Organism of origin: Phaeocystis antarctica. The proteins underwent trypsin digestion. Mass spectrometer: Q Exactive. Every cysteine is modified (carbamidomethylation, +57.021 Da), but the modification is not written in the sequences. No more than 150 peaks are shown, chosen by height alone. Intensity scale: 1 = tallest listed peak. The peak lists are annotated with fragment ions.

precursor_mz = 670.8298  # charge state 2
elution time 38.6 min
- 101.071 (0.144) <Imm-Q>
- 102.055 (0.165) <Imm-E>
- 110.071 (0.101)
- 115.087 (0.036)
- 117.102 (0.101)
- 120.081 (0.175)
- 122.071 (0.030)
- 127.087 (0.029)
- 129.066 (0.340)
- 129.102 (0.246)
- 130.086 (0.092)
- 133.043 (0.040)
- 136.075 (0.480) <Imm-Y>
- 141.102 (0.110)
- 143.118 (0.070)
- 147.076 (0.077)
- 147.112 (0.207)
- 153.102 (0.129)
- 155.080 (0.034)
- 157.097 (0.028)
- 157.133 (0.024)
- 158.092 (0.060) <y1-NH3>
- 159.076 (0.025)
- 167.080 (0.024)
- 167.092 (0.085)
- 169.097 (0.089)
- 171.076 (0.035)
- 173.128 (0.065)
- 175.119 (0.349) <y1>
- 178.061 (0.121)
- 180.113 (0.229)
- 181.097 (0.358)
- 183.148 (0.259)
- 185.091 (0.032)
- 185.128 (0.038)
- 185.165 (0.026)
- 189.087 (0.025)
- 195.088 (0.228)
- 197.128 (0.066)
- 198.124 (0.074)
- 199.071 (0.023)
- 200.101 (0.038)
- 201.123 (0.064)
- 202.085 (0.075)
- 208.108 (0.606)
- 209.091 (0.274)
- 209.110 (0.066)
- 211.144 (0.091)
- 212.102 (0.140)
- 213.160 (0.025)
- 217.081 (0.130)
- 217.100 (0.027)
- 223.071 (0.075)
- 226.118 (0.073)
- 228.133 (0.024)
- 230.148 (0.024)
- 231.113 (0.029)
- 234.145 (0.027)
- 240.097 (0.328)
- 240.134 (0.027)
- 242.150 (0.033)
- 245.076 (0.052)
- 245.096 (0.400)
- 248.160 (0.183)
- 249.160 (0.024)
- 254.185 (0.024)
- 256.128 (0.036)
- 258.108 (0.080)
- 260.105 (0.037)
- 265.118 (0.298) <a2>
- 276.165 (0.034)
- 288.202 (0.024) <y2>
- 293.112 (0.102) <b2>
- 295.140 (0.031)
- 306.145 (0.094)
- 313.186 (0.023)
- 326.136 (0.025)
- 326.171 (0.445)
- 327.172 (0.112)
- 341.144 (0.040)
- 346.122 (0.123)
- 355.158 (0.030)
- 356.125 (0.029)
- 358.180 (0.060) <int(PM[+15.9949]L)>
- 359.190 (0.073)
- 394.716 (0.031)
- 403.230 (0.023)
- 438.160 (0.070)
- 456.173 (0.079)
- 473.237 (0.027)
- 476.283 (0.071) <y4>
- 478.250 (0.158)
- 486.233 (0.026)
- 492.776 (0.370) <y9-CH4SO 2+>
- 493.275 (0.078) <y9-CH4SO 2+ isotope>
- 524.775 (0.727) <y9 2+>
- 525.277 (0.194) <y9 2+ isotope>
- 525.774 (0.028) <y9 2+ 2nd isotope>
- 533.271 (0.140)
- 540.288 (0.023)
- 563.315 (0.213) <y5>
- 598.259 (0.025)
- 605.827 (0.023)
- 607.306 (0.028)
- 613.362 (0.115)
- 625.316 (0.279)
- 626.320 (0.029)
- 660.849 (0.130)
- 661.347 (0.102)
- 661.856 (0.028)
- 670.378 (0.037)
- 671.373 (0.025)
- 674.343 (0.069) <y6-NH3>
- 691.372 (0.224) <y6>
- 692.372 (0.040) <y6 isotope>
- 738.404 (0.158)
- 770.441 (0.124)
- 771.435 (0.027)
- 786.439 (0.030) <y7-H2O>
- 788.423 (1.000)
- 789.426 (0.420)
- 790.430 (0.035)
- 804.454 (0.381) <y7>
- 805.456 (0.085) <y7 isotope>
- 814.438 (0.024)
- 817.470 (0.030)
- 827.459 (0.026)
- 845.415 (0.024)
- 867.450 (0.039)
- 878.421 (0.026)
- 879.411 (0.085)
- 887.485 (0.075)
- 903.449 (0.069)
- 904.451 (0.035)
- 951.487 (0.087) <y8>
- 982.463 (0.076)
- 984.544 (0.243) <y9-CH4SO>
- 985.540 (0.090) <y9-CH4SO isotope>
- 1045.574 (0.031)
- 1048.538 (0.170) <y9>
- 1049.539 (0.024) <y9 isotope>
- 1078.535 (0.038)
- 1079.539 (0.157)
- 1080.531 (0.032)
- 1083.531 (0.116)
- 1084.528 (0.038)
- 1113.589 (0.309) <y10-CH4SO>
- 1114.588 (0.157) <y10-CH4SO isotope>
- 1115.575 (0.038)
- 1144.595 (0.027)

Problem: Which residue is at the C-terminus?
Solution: Arginine, written R.

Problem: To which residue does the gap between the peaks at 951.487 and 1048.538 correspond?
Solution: For a gap of 97.051, the match is proline (P), with residue mass 97.053.

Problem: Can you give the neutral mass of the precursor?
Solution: It comes to 1339.645 Da, via (m/z − 1.00728) × 2.

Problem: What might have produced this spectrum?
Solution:
  YEPM[+15.9949]LQSTSLR - 99%
Likely co-fragmented peptide: EQTDEIFTETK (2+, m/z 670.81): y1 147.112, y2 248.160, b2 258.108, y4 478.250, y5 625.316, y6 738.404, y7 867.450